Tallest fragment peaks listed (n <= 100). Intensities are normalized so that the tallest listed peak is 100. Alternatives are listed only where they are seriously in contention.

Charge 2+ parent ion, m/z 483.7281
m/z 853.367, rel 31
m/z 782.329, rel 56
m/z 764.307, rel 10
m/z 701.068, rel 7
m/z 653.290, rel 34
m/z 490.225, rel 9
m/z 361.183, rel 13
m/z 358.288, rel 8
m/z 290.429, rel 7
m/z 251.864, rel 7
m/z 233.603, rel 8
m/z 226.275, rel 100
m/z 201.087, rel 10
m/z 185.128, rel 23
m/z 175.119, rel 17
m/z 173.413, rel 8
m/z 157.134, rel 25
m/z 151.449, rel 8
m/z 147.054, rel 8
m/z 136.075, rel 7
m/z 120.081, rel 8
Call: LAEYEADR
Est. probability: 0.99
Formula: C41H63N11O16 | Error: -3.9 ppm | Matched intensity: 56% | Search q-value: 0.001 | Protein match: Peptidase M48 domain-containing protein (CHLRE_06g306650v5, A0A2K3DRD8) | Residues: 401-408 | Protein's organism: Chlamydomonas reinhardtii | Stretches of unproven order: A6-D7
Fragment matches: 175.12 = y1+ | 361.18 = y3+ | 490.23 = y4+ | 653.29 = y5+ | 782.33 = y6+ | 853.37 = y7+ | 185.13 = b2+ | 157.13 = a2+ | 201.09 = int AE | 136.08 = imm. Y

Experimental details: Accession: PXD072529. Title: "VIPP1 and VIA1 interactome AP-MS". The study covers Synechocystis sp. PCC 6803 and Chlamydomonas reinhardtii. The proteins had been digested by trypsin. Fragmentation mode: HCD.